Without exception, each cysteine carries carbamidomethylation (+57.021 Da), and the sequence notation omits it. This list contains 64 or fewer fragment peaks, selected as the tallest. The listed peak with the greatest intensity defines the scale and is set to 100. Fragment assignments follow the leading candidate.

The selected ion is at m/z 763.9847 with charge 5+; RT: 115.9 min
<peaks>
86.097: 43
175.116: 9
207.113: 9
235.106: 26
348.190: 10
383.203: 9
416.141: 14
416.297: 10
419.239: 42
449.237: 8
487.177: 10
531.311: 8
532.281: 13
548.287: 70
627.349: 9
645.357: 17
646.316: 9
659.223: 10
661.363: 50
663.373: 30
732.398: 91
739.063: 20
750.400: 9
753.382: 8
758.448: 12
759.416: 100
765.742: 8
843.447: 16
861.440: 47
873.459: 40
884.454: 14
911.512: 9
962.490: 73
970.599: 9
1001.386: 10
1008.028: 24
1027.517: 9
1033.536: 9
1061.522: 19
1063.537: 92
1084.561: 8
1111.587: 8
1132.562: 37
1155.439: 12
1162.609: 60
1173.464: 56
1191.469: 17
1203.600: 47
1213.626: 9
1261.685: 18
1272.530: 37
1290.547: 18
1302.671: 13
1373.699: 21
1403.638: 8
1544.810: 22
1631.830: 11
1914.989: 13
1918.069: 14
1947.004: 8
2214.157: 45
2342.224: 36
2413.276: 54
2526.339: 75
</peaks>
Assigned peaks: 175.116 y1 +R, 416.297 y3 +LK, 759.416 y6 +PMD, 873.459 y7 +N, 1061.522 y9 +GM, 1132.562 y10 +A, 1203.600 y11 +A, 1302.671 y12 +V, 1373.699 y13 +A, 1914.989 y18, 2214.157 y21 +SIV, 2342.224 y22 +Q, 2413.276 y23 +A, 2526.339 y24 +L, 416.141 b4, 487.177 b5 +A, 659.223 b7 +GD, 1191.469 b13, 1290.547 b14 +V, 1403.638 b15 +L, 1162.609 y22-18^2+, 1001.386 b11-18, 1173.464 b13-18, 1272.530 b14-18, 86.097 Imm-L/I
Hits:
#1 ANDDAGDGTTTATVLAQSIVNEGLKAVAAGMNPMDLKR: 90%
Modifications: none | Calculated mass: 3814.8830 Da | Error: +1.1 ppm | Explained intensity: 48% | Protein: Chaperonin GroEL (groEL, Q3K7L6) | Protein's organism: Pseudomonas fluorescens | Observed mass: 3814.887 Da | Order not fixed by the main ion series: A1-D4, G6-D7, G8-T13, S18-V20, N21-K25, G30-M31, P33-D35, L36-K37

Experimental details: The biological material was derived from Pseudomonas fluorescens. The protease here was trypsin. Run on TripleTOF 6600.